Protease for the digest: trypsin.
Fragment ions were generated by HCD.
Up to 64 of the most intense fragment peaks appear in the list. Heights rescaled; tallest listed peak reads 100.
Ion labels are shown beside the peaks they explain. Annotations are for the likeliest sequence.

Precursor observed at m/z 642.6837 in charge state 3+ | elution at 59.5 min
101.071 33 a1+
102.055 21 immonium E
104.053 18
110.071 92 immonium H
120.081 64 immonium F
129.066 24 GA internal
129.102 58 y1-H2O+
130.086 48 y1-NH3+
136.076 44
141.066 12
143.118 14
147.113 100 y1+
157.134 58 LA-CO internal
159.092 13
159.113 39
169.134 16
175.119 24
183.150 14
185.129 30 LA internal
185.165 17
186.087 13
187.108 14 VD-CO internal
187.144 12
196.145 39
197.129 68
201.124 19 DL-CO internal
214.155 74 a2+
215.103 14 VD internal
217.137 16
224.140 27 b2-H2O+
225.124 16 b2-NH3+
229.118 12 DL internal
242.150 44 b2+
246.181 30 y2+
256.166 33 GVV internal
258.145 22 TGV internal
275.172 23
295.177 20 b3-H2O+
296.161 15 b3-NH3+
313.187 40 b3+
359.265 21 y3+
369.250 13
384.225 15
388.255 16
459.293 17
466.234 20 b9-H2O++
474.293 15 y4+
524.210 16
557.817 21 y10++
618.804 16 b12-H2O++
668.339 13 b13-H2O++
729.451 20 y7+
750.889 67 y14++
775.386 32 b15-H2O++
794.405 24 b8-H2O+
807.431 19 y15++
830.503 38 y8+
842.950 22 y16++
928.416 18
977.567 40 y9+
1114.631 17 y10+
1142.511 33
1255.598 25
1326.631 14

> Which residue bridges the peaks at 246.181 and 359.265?
Gap of 113.084 observed, consistent with residue mass 113.084 for leucine or isoleucine (L/I).

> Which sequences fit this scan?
{"QLAIGAEEHFTGVVDLVK": "99%"}